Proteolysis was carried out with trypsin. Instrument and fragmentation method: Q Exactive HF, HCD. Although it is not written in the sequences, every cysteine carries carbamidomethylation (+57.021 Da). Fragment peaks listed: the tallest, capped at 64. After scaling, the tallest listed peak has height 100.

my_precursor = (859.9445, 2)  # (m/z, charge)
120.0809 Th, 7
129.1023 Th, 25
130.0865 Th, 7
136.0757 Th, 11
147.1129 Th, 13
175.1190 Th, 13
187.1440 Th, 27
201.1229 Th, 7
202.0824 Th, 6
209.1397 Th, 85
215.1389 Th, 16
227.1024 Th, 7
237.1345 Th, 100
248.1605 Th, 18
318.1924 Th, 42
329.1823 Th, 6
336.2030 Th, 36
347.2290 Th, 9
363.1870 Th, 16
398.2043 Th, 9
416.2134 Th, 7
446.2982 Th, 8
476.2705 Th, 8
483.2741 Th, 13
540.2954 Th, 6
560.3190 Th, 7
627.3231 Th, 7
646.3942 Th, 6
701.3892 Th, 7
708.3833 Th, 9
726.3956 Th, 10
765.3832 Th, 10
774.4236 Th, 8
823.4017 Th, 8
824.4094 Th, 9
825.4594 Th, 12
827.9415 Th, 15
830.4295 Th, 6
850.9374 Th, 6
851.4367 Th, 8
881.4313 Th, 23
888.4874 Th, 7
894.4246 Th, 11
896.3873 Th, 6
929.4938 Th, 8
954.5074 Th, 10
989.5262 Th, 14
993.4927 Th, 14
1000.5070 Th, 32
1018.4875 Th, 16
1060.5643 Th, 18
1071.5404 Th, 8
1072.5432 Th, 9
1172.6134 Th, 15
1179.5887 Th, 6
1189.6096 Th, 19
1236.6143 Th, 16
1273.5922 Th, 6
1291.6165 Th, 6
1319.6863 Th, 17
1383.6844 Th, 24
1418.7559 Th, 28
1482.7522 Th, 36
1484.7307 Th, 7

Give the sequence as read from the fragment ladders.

The precursor, m/z 859.9445 with charge state 2+, has neutral mass 1717.874 Da.

y-ion ladder, read starting at the C-terminus, from H2O plus a proton (19.018):
y1 147.1129: +128.0951 = K
y2 248.1605: +101.0476 = T
y3 347.2290: +99.0685 = V
y4 446.2982: +99.0692 = V
y? 765.3832: +319.0850 = a gap, not read here
y? 894.4246: +129.0414 = E
y? 993.4927: +99.0681 = V
y? 1179.5887: +186.0960 = tentatively W, or S + V, order unknown
y? 1236.6143: +57.0256 = G
y? 1383.6844: +147.0701 = F
y? 1482.7522: +99.0678 = V
From: last y ion; to: whole peptide (MH+); difference: 236.13 = tentatively H + V, order unknown

b ladder (N-terminus first), start = proton (1.007):
b2 237.1345: +236.1272 = tentatively H + V, order unknown
b3 336.2030: +99.0685 = V
b4 483.2741: +147.0711 = F
b5 540.2954: +57.0213 = G
b6 627.3231: +87.0277 = S
b7 726.3956: +99.0725 = V
b8 825.4594: +99.0638 = V
b9 954.5074: +129.0480 = E
b? 1273.5922: +319.0848 = a gap, not read here

Result: [gap 236.1272]VFGSVVE[gap 319.0848]VVTK, incomplete where a mass is shown.

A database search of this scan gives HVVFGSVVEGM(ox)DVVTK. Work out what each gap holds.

- HV: calculated 236.127, observed 236.1272
- GM(ox)D: calculated 319.084, observed 319.0848
Calculated mass 1717.871 Da; observed 1717.874 Da.

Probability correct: 99%
What each peak is: imm(F) 120.0809, y1-H2O 129.1023, y1-NH3 130.0865, y1 147.1129, internal-VT 201.1229, a2 209.1397, b2 237.1345, y2 248.1605, b3-H2O 318.1924, b3 336.2030, y3 347.2290, y4 446.2982, b4 483.2741, b5 540.2954, b6 627.3231, b7-H2O 708.3833, b7 726.3956, y7 765.3832, b8 825.4594, precursor-CH4SO 2+ 827.9415, y8-CH4SO 830.4295, precursor-H2O 2+ 850.9374, precursor-NH3 2+ 851.4367, y8 894.4246, y9-CH4SO 929.4938, b9 954.5074, y9 993.4927, y12-CH4SO 1172.6134, y11 1179.5887, y12 1236.6143, b12 1273.5922, y13-CH4SO 1319.6863, y13 1383.6844, y14-CH4SO 1418.7559, y14 1482.7522